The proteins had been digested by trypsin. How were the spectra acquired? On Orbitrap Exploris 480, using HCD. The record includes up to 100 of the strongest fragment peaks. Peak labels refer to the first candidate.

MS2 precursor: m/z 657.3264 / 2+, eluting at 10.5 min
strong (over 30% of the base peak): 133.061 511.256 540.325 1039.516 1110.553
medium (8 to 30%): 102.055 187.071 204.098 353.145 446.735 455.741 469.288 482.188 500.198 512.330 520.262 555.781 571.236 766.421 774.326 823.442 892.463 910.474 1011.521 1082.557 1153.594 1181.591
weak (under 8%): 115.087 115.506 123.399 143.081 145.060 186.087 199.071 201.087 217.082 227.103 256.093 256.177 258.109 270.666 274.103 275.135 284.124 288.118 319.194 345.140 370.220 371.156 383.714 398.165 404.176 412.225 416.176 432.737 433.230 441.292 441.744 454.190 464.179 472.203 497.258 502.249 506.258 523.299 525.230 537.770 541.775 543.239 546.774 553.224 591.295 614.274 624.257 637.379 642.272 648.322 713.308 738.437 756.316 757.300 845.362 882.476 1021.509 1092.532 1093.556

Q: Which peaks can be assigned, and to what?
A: 133.061 is y1 +N, 204.098 is y2 +A, 275.135 is y3 +A, 404.176 is y4 +E, 774.326 is y8, 845.362 is y9 +A, 256.177 is b2 +RV, 370.220 is b3 +N, 469.288 is b4 +V, 540.325 is b5 +A, 637.379 is b6 +P, 319.194 is b6++, 766.421 is b7 +E, 383.714 is b7++, 823.442 is b8 +G, 412.225 is b8++, 910.474 is b9 +S, 455.741 is b9++, 1039.516 is b10 +E, 520.262 is b10++, 1110.553 is b11 +A, 555.781 is b11++, 1181.591 is b12 +A, 591.295 is b12++, 186.087 is y2-H2O, 187.071 is y2-NH3, 258.109 is y3-NH3, 756.316 is y8-H2O, 757.300 is y8-NH3, 523.299 is b5-NH3, 892.463 is b9-H2O, 446.735 is b9-H2O++, 1021.509 is b10-H2O, 511.256 is b10-H2O++, 546.774 is b11-H2O++, 441.292 is a4, 512.330 is a5, 882.476 is a9, 1011.521 is a10, 1082.557 is a11, 1153.594 is a12, 648.322 is p-H2O++, 115.087 is internal-AA-CO, 143.081 is internal-AA, 145.060 is internal-GS, 199.071 is internal-SE-H2O, 201.087 is internal-EA, 217.082 is internal-SE, 227.103 is internal-PE, 256.093 is internal-EGS-H2O, 274.103 is internal-EGS, 284.124 is internal-PEG, 288.118 is internal-SEA, 345.140 is internal-GSEA, 371.156 is internal-PEGS, 500.198 is internal-PEGSE, 571.236 is internal-PEGSEA, 102.055 is E immonium

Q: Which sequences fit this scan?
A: RVNVAPEGSEAAN
Assignment confidence: 0.99